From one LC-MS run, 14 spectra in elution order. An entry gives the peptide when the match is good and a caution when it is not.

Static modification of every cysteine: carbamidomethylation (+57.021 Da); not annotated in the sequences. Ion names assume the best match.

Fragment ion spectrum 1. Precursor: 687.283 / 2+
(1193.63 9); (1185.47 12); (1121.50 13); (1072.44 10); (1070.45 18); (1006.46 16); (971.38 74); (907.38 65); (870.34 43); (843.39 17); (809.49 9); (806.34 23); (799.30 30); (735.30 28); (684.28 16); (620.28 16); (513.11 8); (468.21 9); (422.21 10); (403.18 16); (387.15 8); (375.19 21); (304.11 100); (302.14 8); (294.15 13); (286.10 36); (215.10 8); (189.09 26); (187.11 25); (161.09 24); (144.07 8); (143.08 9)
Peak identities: 294.15 (y2), 422.21 (y3), 684.28 (y5), 799.30 (y6), 870.34 (y7), 971.38 (y8), 1070.45 (y9), 1185.47 (y10), 189.09 (b2), 304.11 (b3), 403.18 (b4), 735.30 (y6-CH4SO), 806.34 (y7-CH4SO), 907.38 (y8-CH4SO), 286.10 (b3-H2O), 161.09 (a2), 375.19 (a4), 187.11 (int(DV-CO)), 215.10 (int(DV)), 302.14 (int(SDV))
Top hit: TSDVTADM(ox)DQM(ox)K, 99%
Modified residues: oxidation on M8 and oxidation on M11
Chemical formula: C52H88N14O25S2
Explained intensity: 82%
Organism: Ramazzottius varieornatus

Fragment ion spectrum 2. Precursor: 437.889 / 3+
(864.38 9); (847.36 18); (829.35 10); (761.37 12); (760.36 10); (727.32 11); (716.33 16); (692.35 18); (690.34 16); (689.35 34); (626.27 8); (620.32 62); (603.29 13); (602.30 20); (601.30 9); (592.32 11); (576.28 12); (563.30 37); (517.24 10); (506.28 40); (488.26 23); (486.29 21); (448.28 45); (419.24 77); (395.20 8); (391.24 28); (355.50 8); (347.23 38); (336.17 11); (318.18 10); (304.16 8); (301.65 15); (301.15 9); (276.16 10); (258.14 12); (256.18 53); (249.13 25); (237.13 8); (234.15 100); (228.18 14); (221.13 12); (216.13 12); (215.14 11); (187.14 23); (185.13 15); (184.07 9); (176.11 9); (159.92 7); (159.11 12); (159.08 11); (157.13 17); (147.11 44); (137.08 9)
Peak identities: 147.11 (y1), 234.15 (y2), 347.23 (y3), 448.28 (y4), 563.30 (y5), 692.35 (y6), 256.18 (b2), 419.24 (b3), 506.28 (b4), 620.32 (b5), 864.38 (b7), 216.13 (y2-H2O), 488.26 (b4-H2O), 602.30 (b5-H2O), 603.29 (b5-NH3), 301.65 (b5-H2O 2+), 847.36 (b7-NH3), 228.18 (a2), 391.24 (a3), 592.32 (a5), 187.14 (int(TI-CO)), 215.14 (int(TI))
Top hit: RVYSNEDTISK, 99%
Modified residues: none
Chemical formula: C55H90N16O21
Explained intensity: 65%
Organism: Ramazzottius varieornatus

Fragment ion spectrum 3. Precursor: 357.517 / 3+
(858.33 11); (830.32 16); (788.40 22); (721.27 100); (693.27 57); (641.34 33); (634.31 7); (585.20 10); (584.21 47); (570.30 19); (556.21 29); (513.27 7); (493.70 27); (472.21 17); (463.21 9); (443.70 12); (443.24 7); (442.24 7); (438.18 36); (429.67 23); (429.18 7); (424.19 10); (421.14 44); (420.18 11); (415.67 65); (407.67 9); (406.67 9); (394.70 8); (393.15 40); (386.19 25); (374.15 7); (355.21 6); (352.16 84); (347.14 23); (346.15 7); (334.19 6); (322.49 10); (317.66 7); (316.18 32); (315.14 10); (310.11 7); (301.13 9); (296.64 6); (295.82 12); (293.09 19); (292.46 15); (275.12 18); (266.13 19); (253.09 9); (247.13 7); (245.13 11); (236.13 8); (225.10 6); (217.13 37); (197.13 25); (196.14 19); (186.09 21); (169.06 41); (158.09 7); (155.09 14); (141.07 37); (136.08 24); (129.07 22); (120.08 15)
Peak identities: 355.21 (y3), 442.24 (y4), 513.27 (y5), 570.30 (y6), 641.34 (y7), 788.40 (y8), 394.70 (y8 2+), 443.24 (y9 2+), 295.82 (y9 3+), 186.09 (b2), 386.19 (y8-NH3 2+), 169.06 (b2-NH3), 158.09 (a2), 120.08 (imm. F)
Top hit: ANPFAGASHAK, 99%
Modified residues: none
Chemical formula: C47H71N15O14
Explained intensity: 17%
Organism: Ramazzottius varieornatus

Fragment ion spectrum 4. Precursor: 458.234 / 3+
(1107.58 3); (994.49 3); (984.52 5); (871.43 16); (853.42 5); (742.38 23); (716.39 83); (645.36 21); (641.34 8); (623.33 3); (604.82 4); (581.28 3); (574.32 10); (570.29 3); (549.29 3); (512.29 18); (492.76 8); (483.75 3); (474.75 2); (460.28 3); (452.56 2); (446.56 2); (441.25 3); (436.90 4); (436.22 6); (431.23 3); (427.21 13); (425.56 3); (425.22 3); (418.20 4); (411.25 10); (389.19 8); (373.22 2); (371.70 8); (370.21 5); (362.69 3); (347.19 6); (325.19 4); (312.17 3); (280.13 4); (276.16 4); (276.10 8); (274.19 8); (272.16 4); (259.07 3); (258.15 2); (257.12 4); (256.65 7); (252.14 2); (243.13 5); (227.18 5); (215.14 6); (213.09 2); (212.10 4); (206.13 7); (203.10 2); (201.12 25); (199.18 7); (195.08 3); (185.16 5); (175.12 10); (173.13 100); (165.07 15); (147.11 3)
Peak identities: 175.12 (y1), 274.19 (y2), 411.25 (y3), 206.13 (y3 2+), 512.29 (y4), 256.65 (y4 2+), 641.34 (y5), 742.38 (y6), 371.70 (y6 2+), 871.43 (y7), 436.22 (y7 2+), 984.52 (y8), 492.76 (y8 2+), 276.10 (b2), 389.19 (b3), 623.33 (y5-H2O), 312.17 (y5-H2O 2+), 362.69 (y6-H2O 2+), 853.42 (y7-H2O), 427.21 (y7-H2O 2+), 483.75 (y8-H2O 2+), 604.82 (y10-NH3 2+), 212.10 (b2-CH4SO), 259.07 (b2-NH3), 325.19 (b3-CH4SO), 436.90 (p-CH4SO 3+), 452.56 (p-NH3 3+)
Top hit: M(ox)QLLETETHVR, 99%
Modified residues: oxidation on M1
Chemical formula: C57H97N17O20S
Explained intensity: 36%
Organism: Ramazzottius varieornatus
Looks chimeric with: SLAANLAEK, charge 2, m/z 458.76; its peaks: 147.11 (y1), 201.12 (b2), 272.16 (b3), 276.16 (y2), 347.19 (y3), 460.28 (y4), 574.32 (y5), 645.36 (y6), 716.39 (y7)

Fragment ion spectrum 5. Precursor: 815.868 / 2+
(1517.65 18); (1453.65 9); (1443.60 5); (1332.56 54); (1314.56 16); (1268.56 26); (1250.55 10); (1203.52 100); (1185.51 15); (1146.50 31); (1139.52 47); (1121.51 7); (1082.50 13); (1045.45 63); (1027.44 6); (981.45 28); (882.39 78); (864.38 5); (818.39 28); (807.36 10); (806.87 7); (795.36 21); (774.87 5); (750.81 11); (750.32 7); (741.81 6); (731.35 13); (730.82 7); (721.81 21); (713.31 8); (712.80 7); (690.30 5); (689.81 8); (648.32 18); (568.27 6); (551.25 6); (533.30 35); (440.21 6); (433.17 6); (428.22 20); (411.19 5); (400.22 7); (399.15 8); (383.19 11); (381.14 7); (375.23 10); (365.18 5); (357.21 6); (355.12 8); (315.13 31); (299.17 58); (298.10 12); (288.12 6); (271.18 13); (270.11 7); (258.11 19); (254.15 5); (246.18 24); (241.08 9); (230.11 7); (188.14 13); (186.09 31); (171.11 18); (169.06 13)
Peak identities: 246.18 (y2), 375.23 (y3), 533.30 (y5), 648.32 (y6), 795.36 (y7), 882.39 (y8), 1045.45 (y9), 1146.50 (y10), 1203.52 (y11), 1332.56 (y12), 730.82 (y13 2+), 1517.65 (y14), 171.11 (b2), 299.17 (b3), 428.22 (b4), 357.21 (y3-H2O), 818.39 (y8-CH4SO), 864.38 (y8-H2O), 981.45 (y9-CH4SO), 1027.44 (y9-H2O), 1082.50 (y10-CH4SO), 1139.52 (y11-CH4SO), 1185.51 (y11-H2O), 1268.56 (y12-CH4SO), 1314.56 (y12-H2O), 1443.60 (y13-NH3), 721.81 (y13-H2O 2+), 1453.65 (y14-CH4SO), 750.32 (y14-H2O 2+), 750.81 (y14-NH3 2+), 411.19 (b4-NH3), 568.27 (b6-H2O), 271.18 (a3), 400.22 (a4), 806.87 (p-H2O 2+), 807.36 (p-NH3 2+), 186.09 (int(GQ)), 230.11 (int(QE-CO)), 258.11 (int(QE)), 270.11 (int(EGT-H2O)), 288.12 (int(EGT)), 315.13 (int(GQE))
Top hit: IGQEGTYSM(ox)DGTEVK, 99%
Modified residues: oxidation on M9
Chemical formula: C67H107N17O28S
Explained intensity: 84%
Organism: Ramazzottius varieornatus

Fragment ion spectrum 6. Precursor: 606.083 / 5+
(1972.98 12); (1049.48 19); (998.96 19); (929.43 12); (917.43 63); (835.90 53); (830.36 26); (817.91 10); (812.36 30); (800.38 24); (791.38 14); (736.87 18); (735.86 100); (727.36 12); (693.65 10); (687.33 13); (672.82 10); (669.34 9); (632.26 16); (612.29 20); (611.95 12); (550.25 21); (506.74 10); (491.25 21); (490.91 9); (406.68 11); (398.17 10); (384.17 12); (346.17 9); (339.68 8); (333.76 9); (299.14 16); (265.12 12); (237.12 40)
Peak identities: 491.25 (y4), 687.33 (y11 2+), 735.86 (y12 2+), 490.91 (y12 3+), 800.38 (y13 2+), 835.90 (y14 2+), 917.43 (y15 2+), 611.95 (y15 3+), 998.96 (y16 2+), 1049.48 (y17 2+), 632.26 (b6), 830.36 (b8), 929.43 (b9), 346.17 (y3-NH3), 237.12 (y4-H2O 2+), 791.38 (y13-H2O 2+), 812.36 (b8-H2O), 406.68 (b8-H2O 2+), 506.74 (b10-H2O 2+), 265.12 (int(TY)), 398.17 (int(YYA)), 612.29 (y15 3+ 13C)
Top hit: SGTDRDPTVTYYAEPPRHVYDDQSTR, 90%
Modified residues: none
Chemical formula: C129H192N38O47
Explained intensity: 79%
Organism: Ramazzottius varieornatus

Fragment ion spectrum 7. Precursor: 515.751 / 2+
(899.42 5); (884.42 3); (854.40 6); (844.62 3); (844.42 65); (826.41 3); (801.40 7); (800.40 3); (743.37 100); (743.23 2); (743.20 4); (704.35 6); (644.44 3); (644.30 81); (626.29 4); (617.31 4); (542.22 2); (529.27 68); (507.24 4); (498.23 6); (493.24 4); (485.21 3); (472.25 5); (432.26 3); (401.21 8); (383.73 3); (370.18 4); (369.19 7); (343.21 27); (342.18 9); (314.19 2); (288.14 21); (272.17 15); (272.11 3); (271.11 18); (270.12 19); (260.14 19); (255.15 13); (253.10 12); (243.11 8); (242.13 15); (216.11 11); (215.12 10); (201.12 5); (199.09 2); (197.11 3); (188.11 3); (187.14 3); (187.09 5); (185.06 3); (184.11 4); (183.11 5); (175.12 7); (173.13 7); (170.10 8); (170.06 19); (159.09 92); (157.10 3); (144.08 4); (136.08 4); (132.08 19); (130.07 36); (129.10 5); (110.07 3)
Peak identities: 175.12 (y1), 272.17 (y2), 343.21 (y3), 472.25 (y4), 529.27 (y5), 644.30 (y6), 743.37 (y7), 844.42 (y8), 288.14 (b2), 255.15 (y2-NH3), 626.29 (y6-H2O), 826.41 (y8-H2O), 270.12 (b2-H2O), 369.19 (b3-H2O), 260.14 (a2), 507.24 (p-NH3 2+), 173.13 (int(TV-CO)), 183.11 (int(TV-H2O)), 201.12 (int(TV)), 159.09 (imm. W)
Top hit: WTVDGEAPR, 99%
Modified residues: none
Chemical formula: C45H67N13O15
Explained intensity: 66%
Organism: Ramazzottius varieornatus

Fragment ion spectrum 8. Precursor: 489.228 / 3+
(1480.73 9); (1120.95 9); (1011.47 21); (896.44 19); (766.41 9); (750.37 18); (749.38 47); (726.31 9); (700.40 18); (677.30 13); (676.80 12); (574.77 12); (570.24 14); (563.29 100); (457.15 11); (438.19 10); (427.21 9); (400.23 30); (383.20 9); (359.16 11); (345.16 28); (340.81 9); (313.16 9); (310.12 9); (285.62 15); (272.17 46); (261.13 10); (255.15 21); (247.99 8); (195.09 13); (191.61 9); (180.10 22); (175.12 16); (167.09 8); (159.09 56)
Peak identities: 175.12 (y1), 272.17 (y2), 400.23 (y3), 563.29 (y4), 749.38 (y5), 896.44 (y6), 1011.47 (y7), 574.77 (y8 2+), 676.80 (y10 2+), 261.13 (b2), 570.24 (b5), 285.62 (b5 2+), 359.16 (b6 2+), 255.15 (y2-NH3), 383.20 (y3-NH3), 167.09 (int(GH-CO)), 195.09 (int(GH)), 310.12 (int(GHD)), 457.15 (int(M(ox)GHD)), 159.09 (imm. W), 677.30 (y10 2+ 13C)
Top hit: IM(ox)GHDFWYQPR, 99%
Modified residues: oxidation on M2
Chemical formula: C68H92N18O17S
Explained intensity: 74%

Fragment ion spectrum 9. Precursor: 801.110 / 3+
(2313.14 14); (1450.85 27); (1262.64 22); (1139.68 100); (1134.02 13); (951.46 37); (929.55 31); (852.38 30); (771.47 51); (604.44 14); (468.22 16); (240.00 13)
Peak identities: 771.47 (y7), 929.55 (y9), 1139.68 (y11), 852.38 (b8), 951.46 (b9), 1262.64 (b12)
Top hit: HSEPSTVNVPTLPLSAPVVSTIR, 60% / something unlisted, 40%

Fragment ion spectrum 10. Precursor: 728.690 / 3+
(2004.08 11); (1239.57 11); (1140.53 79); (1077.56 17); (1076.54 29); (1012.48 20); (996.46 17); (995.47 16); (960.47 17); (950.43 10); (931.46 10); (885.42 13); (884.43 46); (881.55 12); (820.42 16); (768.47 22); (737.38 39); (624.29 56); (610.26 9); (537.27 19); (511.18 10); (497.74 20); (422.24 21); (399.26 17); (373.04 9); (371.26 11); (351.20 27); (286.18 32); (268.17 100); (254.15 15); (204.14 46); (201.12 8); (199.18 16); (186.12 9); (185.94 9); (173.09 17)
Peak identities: 204.14 (y2), 351.20 (y3), 422.24 (y4), 537.27 (y5), 624.29 (y6), 737.38 (y7), 884.43 (y8), 1012.48 (y9), 1140.53 (y11), 173.09 (b2), 286.18 (b3), 399.26 (b4), 186.12 (y2-H2O), 820.42 (y8-CH4SO), 497.74 (y9-H2O 2+), 1076.54 (y11-CH4SO), 268.17 (b3-H2O), 371.26 (a4), 201.12 (int(IS))
Top hit: ATIISAEGDSVGAQM(ox)LSDAFGK, 99%
Modified residues: oxidation on M15
Chemical formula: C92H150N24O35S
Explained intensity: 73%
Organism: Ramazzottius varieornatus

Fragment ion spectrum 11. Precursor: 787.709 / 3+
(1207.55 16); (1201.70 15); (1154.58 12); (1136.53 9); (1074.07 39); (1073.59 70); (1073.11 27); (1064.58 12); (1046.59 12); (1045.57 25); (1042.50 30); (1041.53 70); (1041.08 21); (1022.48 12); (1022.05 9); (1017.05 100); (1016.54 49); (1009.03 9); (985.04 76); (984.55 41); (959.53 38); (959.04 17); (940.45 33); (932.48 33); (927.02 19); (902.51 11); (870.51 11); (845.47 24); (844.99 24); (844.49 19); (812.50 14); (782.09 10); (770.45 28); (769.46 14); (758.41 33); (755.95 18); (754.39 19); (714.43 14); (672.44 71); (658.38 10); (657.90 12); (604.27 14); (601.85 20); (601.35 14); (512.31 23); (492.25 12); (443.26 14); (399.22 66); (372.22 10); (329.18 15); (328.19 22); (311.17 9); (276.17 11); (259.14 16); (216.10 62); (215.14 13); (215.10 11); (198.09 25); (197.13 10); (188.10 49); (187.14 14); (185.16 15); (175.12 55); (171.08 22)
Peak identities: 492.25 (y4), 754.39 (y6), 940.45 (y8), 1154.58 (y10), 1022.48 (b10), 1136.53 (b11), 1207.55 (b12), 185.16 (a2)
Top hit: VLGM(ox)AQGEGYNALTGEYVDMVK, 60% / something unlisted, 40%

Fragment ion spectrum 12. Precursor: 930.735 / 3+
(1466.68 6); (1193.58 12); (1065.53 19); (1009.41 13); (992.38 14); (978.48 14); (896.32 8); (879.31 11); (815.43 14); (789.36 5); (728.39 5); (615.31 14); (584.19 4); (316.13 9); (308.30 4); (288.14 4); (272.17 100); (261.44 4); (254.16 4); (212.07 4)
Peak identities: 272.17 (y2), 615.31 (y5), 815.43 (y7), 978.48 (y8), 1065.53 (y9), 1193.58 (y10), 1466.68 (y13), 896.32 (b7), 1009.41 (b8), 254.16 (y2-H2O), 789.36 (y14-H2O 2+), 212.07 (b2-NH3), 992.38 (b8-NH3), 288.14 (int(WE-CO)), 316.13 (int(WE))
Top hit: NNNDM(ox)QYIWESDAQSYSIVEDPR, 90%
Modified residues: oxidation on M5
Chemical formula: C118H172N32O45S
Explained intensity: 90%
Organism: Ramazzottius varieornatus

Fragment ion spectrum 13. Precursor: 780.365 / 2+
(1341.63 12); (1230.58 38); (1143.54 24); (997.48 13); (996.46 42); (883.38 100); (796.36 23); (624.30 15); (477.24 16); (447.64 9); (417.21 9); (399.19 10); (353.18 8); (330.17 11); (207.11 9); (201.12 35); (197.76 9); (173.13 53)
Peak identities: 477.24 (y5), 624.30 (y6), 796.36 (y8), 883.38 (y9), 996.46 (y10), 1143.54 (y11), 1230.58 (y12), 201.12 (b2), 330.17 (b3), 399.19 (b4-H2O), 173.13 (a2)
Top hit: SLESFISGDFSGDAK, 99%
Modified residues: none
Chemical formula: C68H102N16O26
Explained intensity: 84%

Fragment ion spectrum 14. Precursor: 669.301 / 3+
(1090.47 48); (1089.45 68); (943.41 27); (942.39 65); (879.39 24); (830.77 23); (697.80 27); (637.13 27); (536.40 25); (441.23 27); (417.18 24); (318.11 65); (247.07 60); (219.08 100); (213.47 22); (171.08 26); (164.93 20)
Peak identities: 942.39 (y8), 1089.45 (y9), 247.07 (b2), 318.11 (b3), 417.18 (b4), 219.08 (a2)
Top hit: DMAVATGATVFGDEAEM(ox)FK, 90%
Modified residues: oxidation on M17
Chemical formula: C86H132N20O31S2
Explained intensity: 56%
Organism: Ramazzottius varieornatus

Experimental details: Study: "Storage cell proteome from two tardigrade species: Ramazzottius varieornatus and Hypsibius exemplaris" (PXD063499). Species in the dataset: Ramazzottius varieornatus and Hypsibius exemplaris. Sample details: material: storage cells; treatment: starved 48 h. The digestion used trypsin. Acquisition: HCD on Orbitrap Exploris 480.